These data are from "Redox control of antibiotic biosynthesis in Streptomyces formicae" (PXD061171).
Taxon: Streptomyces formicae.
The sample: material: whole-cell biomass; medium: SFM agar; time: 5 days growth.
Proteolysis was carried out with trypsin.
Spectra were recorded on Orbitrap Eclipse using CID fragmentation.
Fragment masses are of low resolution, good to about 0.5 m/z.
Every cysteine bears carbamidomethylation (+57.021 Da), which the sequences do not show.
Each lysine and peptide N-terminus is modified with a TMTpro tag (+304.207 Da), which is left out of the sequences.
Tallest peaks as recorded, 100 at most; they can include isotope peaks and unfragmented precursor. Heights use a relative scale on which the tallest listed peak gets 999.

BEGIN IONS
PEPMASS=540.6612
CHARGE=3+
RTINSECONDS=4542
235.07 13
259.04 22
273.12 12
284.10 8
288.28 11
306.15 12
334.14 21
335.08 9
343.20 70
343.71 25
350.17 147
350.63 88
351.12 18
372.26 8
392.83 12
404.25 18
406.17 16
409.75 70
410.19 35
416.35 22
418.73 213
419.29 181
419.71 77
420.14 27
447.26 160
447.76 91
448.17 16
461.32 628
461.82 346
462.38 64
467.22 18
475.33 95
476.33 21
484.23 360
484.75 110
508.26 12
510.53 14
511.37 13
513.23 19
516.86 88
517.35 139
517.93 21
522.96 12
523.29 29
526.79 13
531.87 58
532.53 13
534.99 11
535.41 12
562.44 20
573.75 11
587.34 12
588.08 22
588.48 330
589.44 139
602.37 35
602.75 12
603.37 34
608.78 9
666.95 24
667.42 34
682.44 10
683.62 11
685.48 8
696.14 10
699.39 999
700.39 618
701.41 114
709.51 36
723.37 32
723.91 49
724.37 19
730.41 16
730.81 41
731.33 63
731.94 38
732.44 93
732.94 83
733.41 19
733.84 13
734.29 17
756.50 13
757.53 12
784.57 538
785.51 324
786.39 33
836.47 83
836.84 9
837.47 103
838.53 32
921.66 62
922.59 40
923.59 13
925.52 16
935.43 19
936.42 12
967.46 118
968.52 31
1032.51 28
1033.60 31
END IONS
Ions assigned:
416.35,y3 +QIR
602.37,y4 +W
699.39,y5 +P
350.17,y5^2
836.47,y6 +H
418.73,y6^2
1032.51,y8 +PV
516.86,y8^2
475.33,b2 +VA
588.48,b3 +L
784.57,b5 +PV
921.66,b6 +H
461.32,b6^2
666.95,b9^2 +PWQ
723.37,b10^2 +I
447.26,a2
476.33,b2+i
589.44,b3+i
785.51,b5+i
922.59,b6+i
Matches:
  VALPVHPWQIR | 99%
Elemental formula: C71[13C]7H123N19[15N]2O16
Monoisotopic mass: 1618.9632 Da
Mass error: -0.9 ppm
Organism: Streptomyces formicae
Precursor neutral mass: 1618.962 Da